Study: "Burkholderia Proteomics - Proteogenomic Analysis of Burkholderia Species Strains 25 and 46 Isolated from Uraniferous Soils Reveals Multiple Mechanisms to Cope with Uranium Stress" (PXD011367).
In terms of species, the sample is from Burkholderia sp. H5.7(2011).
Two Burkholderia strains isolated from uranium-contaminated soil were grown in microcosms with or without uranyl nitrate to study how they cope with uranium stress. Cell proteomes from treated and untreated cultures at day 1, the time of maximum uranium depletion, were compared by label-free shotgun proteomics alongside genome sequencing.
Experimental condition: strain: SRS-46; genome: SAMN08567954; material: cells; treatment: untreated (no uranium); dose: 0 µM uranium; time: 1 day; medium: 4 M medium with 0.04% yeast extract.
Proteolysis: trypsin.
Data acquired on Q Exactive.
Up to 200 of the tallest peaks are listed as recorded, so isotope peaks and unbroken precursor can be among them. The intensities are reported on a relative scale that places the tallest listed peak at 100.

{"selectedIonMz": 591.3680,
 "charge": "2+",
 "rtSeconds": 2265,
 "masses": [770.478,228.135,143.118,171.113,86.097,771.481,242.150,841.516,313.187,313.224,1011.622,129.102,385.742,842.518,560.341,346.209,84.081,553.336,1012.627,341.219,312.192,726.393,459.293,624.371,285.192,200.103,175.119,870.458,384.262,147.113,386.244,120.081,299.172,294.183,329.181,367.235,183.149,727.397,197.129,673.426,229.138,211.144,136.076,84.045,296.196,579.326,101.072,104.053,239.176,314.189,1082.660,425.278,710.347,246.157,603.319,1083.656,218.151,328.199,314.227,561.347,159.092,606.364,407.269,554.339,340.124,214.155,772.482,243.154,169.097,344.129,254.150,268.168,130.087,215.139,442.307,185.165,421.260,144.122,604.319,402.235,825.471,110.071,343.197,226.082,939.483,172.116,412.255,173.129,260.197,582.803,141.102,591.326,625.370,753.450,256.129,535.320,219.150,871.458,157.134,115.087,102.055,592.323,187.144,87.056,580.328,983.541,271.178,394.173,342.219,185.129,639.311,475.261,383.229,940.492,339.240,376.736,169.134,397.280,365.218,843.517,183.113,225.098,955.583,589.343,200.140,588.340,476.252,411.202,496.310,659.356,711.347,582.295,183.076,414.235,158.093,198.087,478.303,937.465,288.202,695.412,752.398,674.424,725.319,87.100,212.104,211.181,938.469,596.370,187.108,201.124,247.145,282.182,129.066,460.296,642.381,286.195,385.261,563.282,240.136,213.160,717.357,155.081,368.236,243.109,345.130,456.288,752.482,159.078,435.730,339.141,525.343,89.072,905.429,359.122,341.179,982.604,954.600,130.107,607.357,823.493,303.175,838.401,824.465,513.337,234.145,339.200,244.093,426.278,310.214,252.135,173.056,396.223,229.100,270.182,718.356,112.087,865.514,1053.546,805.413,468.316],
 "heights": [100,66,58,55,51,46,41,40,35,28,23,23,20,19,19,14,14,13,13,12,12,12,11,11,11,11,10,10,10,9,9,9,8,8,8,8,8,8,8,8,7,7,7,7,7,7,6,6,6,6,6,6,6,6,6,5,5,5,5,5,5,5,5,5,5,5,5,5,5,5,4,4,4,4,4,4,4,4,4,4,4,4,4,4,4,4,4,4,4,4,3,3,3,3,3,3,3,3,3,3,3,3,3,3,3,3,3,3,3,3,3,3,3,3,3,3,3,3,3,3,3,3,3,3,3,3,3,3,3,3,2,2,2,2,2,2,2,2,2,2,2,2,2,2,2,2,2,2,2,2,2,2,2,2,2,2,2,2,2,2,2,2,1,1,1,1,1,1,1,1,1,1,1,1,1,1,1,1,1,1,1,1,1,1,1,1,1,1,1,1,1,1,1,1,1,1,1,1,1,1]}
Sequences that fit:
* VAGLAPLTLQAK, 99%
Mass error: +2.9 ppm
Explained intensity: 72%
Annotation: imm Q-17 (84.05), imm K-17 (84.08), imm L/I (86.10), imm L/I iso1 (87.10), imm Q (101.07), internal AG (129.07), y1-18 (129.10), y1-17 (130.09), y1-18 iso1 (130.11), internal AP-28 (141.10), a2 (143.12), a2 iso1 (144.12), y1 (147.11), internal LA-28 (157.13), internal AP (169.10), b2 (171.11), b2 iso1 (172.12), internal PL-28 (183.15), internal LA (185.13), internal LT-28 (187.14), internal LT-18 (197.13), internal QA (200.10), a3 (200.14), y2-17 (201.12), internal PL (211.14), internal LQ-28 (214.16), internal LT (215.14), y2 (218.15), b3 (228.14), b3 iso1 (229.14), internal LQ (242.15), internal LQ iso1 (243.15), internal LAP (282.18), internal PLT-18 (294.18), internal PLT (312.19), internal LQA (313.19), a4 (313.22), internal LQA iso1 (314.19), a4 iso1 (314.23), y3-18 (328.20), y3-17 (329.18), internal GLAP (339.20), b4 (341.22), internal TLQ (343.20), y3 (346.21), y7-18^2+ (376.74), internal APLT (383.23), a5 (384.26), a5 iso1 (385.26), y7^2+ (385.74), y7^2+ iso1 (386.24), b5 (412.26), internal TLQA (414.24), y8^2+ (421.26), internal PLTL (425.28), internal PLTL iso1 (426.28), y4 (459.29), y4 iso1 (460.30), internal PLTLQ (553.34), internal PLTLQ iso1 (554.34), y5 (560.34), y5 iso1 (561.35), internal PLTLQA (624.37), internal PLTLQA iso1 (625.37), y6 (673.43), y6 iso1 (674.42), y7-17 (753.45), y7 (770.48), y7 iso1 (771.48), y7 iso2 (772.48), y8 (841.52), y8 iso1 (842.52), y8 iso2 (843.52), y9 (954.60), y10 (1011.62), y10 iso1 (1012.63), y11 (1082.66), y11 iso1 (1083.66)